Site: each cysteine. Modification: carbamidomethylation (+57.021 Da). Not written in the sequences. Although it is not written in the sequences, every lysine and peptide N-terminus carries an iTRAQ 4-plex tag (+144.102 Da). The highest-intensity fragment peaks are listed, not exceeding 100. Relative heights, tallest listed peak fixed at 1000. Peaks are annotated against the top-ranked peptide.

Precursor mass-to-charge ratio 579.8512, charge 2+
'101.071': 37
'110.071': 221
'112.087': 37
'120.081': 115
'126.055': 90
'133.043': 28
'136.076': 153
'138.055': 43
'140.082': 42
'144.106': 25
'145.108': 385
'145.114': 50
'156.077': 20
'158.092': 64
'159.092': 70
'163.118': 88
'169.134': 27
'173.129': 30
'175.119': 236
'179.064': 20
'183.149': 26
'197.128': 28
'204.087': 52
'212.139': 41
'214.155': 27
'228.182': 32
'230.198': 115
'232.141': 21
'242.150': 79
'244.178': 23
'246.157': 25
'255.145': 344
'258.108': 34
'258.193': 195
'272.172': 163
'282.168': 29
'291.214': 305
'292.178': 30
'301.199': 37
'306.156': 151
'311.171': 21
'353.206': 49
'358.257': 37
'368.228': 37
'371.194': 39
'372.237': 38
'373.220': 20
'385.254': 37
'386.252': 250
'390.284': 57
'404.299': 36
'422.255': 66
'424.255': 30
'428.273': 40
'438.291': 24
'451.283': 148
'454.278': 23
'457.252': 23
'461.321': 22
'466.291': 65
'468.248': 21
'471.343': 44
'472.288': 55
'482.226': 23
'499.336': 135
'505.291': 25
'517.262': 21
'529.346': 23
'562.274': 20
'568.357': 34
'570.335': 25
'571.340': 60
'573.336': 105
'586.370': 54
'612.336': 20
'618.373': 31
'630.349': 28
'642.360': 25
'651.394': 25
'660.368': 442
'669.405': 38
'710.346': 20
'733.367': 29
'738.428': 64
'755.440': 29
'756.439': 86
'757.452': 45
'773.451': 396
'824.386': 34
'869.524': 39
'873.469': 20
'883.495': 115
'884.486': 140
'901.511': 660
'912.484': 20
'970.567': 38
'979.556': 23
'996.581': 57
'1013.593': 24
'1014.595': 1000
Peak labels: 175.119: y1+, 272.172: y2+, 385.254: y3+, 472.288: y4+, 573.336: y5+, 660.368: y6+, 773.451: y7+, 901.511: y8+, 258.193: b1+, 386.252: b2+, 499.336: b3+, 586.370: b4+, 158.092: y1-NH3+, 255.145: y2-NH3+, 368.228: y3-NH3+, 454.278: y4-H2O+, 642.360: y6-H2O+, 755.440: y7-H2O+, 883.495: y8-H2O+, 884.486: y8-NH3+, 568.357: b4-H2O+, 669.405: b5-H2O+, 756.439: b6-H2O+, 869.524: b7-H2O+, 230.198: a1+, 358.257: a2+, 471.343: a3+, 571.340: parent-NH3++, 214.155: internal-QI-CO, 242.150: internal-QI, 101.071: imm Q, 112.087: imm R-NH3, 145.108: whole tag
Top hit: LQISTSLPR (confidence 99%)
Mods: only the fixed ones
Calculated monoisotopic mass: 1157.6890 Da
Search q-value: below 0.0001
Protein: Trafficking protein particle complex subunit 9 (Trappc9, Q3U0M1)
Organism: Mus musculus
Order not fixed by the main ion series: none

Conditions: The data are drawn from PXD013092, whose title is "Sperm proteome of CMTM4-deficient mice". Organism of origin: Mus musculus. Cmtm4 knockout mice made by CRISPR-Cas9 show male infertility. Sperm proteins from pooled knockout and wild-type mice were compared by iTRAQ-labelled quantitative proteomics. Conditions of this sample: material: sperm; itraq mix: Cmtm4 knockout and wild type. Digestion enzyme: trypsin. Spectrometer: Q Exactive.